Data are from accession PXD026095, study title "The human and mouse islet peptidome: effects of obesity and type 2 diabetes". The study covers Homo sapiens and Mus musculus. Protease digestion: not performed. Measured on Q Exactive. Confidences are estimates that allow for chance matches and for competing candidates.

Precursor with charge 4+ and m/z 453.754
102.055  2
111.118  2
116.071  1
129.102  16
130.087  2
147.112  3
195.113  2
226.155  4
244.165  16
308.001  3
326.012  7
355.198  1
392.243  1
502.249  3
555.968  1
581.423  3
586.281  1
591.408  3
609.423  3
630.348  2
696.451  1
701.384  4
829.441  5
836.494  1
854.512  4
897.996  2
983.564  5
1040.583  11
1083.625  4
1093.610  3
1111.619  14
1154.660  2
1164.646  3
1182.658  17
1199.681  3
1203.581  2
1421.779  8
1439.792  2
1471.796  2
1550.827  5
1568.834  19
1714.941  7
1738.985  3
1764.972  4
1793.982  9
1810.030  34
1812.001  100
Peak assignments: 1812.00: precursor; 1568.83: b15; 1182.66: b12; 244.17: y2; 129.10: y1-H2O; 1111.62: b11; 1040.58: b10; 1421.78: b14-H2O; 1714.94: y16; 829.44: y8; 1550.83: b15-H2O; 983.56: b9; 854.51: b8; 226.16: b2; 1083.63: a11; 701.38: y6; 502.25: y4; 1093.61: b11-H2O; 591.41: b5-H2O; 1164.65: b12-H2O; 609.42: b5; 147.11: y1; 581.42: a5; 1439.79: b14; 630.35: y5; 1203.58: y12; 102.06: imm. E; 1154.66: a12; 130.09: y1-NH3; 355.20: y3-H2O; 555.97: b16^3; 392.24: b7^2; 696.45: b6
Call: PKRKVSSAEGAAKEEPK (firm, 99%)
Modifications: none | Elemental formula: C77H134N24O26 | Calculated mass: 1810.9901 Da | Share of listed intensity explained: 79% | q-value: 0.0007 | Source protein: Non-histone chromosomal protein HMG-14 (HMGN1, P05114) | Residues: 2-18 | Organism: Homo sapiens